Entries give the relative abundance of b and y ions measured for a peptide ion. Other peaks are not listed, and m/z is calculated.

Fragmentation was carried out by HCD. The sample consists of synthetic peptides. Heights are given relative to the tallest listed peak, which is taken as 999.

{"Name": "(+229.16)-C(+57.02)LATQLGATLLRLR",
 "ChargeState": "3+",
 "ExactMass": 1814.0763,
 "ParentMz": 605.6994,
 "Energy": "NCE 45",
 "ms2": {"175.119": [490, "y1"], "279.198": [20, "y4^2"], "288.203": [170, "y2"], "335.740": [20, "y5^2"], "386.264": [50, "y6^2"], "390.201": [929, "b1"], "421.782": [30, "y7^2"], "444.304": [30, "y3"], "450.293": [40, "y8^2"], "503.285": [869, "b2"], "506.835": [30, "y9^2"], "557.388": [50, "y4"], "570.864": [20, "y10^2"], "574.322": [999, "b3"], "621.388": [30, "y11^2"], "656.907": [30, "y12^2"], "670.472": [60, "y5"], "675.370": [490, "b4"], "713.449": [30, "y13^2"], "764.448": [20, "b12^2"], "771.520": [50, "y6"], "803.428": [370, "b5"], "820.990": [10, "b13^2"], "842.557": [40, "y7"], "899.578": [140, "y8"], "916.512": [40, "b6"], "973.534": [50, "b7"], "1012.663": [60, "y9"], "1044.571": [30, "b8"], "1140.721": [30, "y10"], "1241.769": [20, "y11"], "1312.806": [10, "y12"]}}

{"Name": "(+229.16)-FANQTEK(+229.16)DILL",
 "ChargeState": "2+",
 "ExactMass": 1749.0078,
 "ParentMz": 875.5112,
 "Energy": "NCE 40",
 "ms2": {"245.186": [20, "y2"], "377.239": [759, "b1"], "448.276": [450, "b2"], "473.297": [130, "y4"], "562.319": [360, "b3"], "639.366": [70, "b7^2"], "690.377": [240, "b4"], "696.880": [999, "b8^2"], "753.422": [60, "b9^2"], "791.425": [130, "b5"], "830.555": [100, "y5"], "920.468": [180, "b6"], "959.597": [50, "y6"], "1060.645": [40, "y7"]}}

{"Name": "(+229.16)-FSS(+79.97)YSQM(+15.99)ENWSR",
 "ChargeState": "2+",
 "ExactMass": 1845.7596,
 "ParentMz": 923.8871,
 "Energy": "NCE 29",
 "ms2": {"175.119": [669, "y1"], "262.151": [250, "y2"], "377.239": [999, "b1"], "448.230": [200, "y3"], "464.271": [519, "b2"], "562.273": [749, "y4"], "691.316": [230, "y5"], "838.351": [100, "y6"], "966.410": [80, "y7"], "1009.423": [80, "b6"], "1053.442": [130, "y8"], "1216.505": [210, "y9"], "1285.501": [80, "b8"], "1399.544": [50, "b9"]}}

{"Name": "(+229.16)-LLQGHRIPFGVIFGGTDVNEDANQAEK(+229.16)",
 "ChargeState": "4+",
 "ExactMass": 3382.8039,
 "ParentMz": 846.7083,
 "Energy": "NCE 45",
 "ms2": {"343.254": [430, "b1"], "376.276": [999, "y1"], "389.742": [20, "b5^2"], "450.273": [40, "b10^3"], "456.338": [220, "b2"], "467.793": [270, "b6^2"], "505.318": [609, "y2"], "524.335": [140, "b7^2"], "572.861": [50, "b8^2"], "576.355": [659, "y3"], "584.397": [170, "b3"], "641.418": [110, "b4"], "646.395": [110, "b9^2"], "674.906": [999, "b10^2"], "704.414": [150, "y4"], "724.440": [989, "b11^2"], "778.477": [90, "b5"], "780.982": [440, "b12^2"], "818.457": [140, "y5"], "854.517": [110, "b13^2"], "883.027": [100, "b14^2"], "889.494": [80, "y6"], "911.538": [70, "b15^2"], "934.578": [110, "b6"], "1004.521": [70, "y7"], "1019.575": [310, "b17^2"], "1047.662": [40, "b7"], "1133.564": [30, "y8"], "1291.784": [30, "b9"], "1348.805": [50, "b10"], "1447.874": [60, "b11"]}}

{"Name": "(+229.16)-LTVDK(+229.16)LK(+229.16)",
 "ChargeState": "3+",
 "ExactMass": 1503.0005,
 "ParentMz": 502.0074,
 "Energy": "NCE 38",
 "ms2": {"343.254": [330, "b1"], "376.276": [360, "y1"], "423.812": [999, "y3^2"], "444.302": [120, "b2"], "481.326": [80, "y4^2"], "489.360": [180, "y2"], "508.331": [120, "b5^2"], "530.860": [150, "y5^2"], "543.370": [70, "b3"], "564.873": [60, "b6^2"], "581.384": [490, "y6^2"], "658.397": [450, "b4"], "846.618": [20, "y3"], "961.645": [20, "y4"]}}

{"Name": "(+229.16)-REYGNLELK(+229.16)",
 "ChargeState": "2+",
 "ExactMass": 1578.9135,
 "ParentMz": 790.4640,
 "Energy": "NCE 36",
 "ms2": {"376.276": [999, "y1"], "386.271": [484, "b1"], "425.224": [32, "b5^2"], "489.360": [778, "y2"], "515.314": [200, "b2"], "546.288": [147, "b7^2"], "602.830": [42, "b8^2"], "618.402": [231, "y3"], "678.377": [74, "b3"], "731.486": [126, "y4"], "735.399": [84, "b4"], "845.529": [63, "y5"], "849.442": [158, "b5"], "902.551": [189, "y6"], "962.526": [84, "b6"], "1065.614": [337, "y7"], "1091.568": [662, "b7"], "1194.657": [389, "y8"], "1204.652": [263, "b8"]}}

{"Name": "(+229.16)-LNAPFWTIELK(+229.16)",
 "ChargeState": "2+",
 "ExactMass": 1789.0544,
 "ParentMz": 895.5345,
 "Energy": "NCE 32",
 "ms2": {"343.254": [460, "b1"], "376.276": [500, "y1"], "457.297": [649, "b2"], "489.360": [470, "y2"], "528.334": [999, "b3"], "618.402": [350, "y3"], "625.387": [50, "b4"], "631.871": [40, "y8^2"], "667.390": [10, "y9^2"], "731.486": [200, "y4"], "772.456": [220, "b5"], "832.534": [320, "y5"], "958.535": [160, "b6"], "1018.613": [170, "y6"], "1059.583": [150, "b7"], "1165.682": [60, "y7"], "1172.667": [90, "b8"], "1262.735": [609, "y8"], "1301.709": [180, "b9"], "1333.772": [130, "y9"], "1414.793": [90, "b10"], "1447.815": [190, "y10"]}}

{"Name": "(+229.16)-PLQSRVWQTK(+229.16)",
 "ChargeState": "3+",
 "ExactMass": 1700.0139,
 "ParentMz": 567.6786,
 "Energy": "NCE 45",
 "ms2": {"327.223": [60, "b1"], "376.276": [999, "y1"], "406.253": [200, "b5^2"], "440.307": [659, "b2"], "477.323": [769, "y2"], "523.819": [40, "y6^2"], "548.827": [40, "b7^2"], "568.366": [579, "b3"], "605.382": [460, "y3"], "655.398": [210, "b4"], "663.380": [50, "b9^2"], "687.906": [80, "y9^2"], "791.461": [360, "y4"], "890.530": [150, "y5"]}}

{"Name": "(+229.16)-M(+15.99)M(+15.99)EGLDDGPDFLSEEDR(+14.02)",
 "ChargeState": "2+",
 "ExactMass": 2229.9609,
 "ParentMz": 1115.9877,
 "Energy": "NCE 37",
 "ms2": {"189.135": [659, "y1"], "304.162": [210, "y2"], "377.206": [70, "b1"], "433.204": [180, "y3"], "562.247": [40, "y4"], "649.279": [130, "y5"], "710.305": [20, "b4"], "762.363": [70, "y6"], "909.431": [609, "y7"], "938.416": [20, "b6"], "1024.458": [40, "y8"], "1053.443": [40, "b7"], "1121.511": [80, "y9"], "1178.532": [999, "y10"], "1293.559": [250, "y11"], "1408.586": [70, "y12"], "1521.670": [30, "y13"], "1578.692": [120, "y14"], "1707.734": [30, "y15"]}}

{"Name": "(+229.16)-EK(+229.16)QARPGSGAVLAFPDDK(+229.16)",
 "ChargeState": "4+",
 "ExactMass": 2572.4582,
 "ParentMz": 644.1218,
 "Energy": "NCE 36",
 "ms2": {"352.195": [559, "y4^2"], "376.276": [280, "y1"], "425.729": [100, "y5^2"], "457.270": [10, "b9^3"], "480.949": [80, "b10^3"], "491.303": [320, "y2"], "513.972": [330, "b11^3"], "536.337": [20, "b5^2"], "551.666": [490, "b12^3"], "575.346": [350, "b13^3"], "606.330": [420, "y3"], "624.368": [20, "b14^3"], "703.382": [999, "y4"], "720.920": [290, "b10^2"], "770.454": [749, "b11^2"], "826.996": [699, "b12^2"], "850.451": [120, "y5"], "862.515": [909, "b13^2"], "921.488": [70, "y6"], "936.049": [170, "b14^2"], "1071.667": [10, "b5"]}}

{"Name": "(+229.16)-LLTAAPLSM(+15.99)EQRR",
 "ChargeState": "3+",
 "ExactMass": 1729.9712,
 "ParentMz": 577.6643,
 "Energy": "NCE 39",
 "ms2": {"175.119": [391, "y1"], "230.143": [348, "y3^2"], "294.664": [87, "y4^2"], "343.254": [304, "b1"], "456.338": [217, "b2"], "459.279": [43, "y3"], "557.386": [348, "b3"], "628.423": [739, "b4"], "699.460": [999, "b5"]}}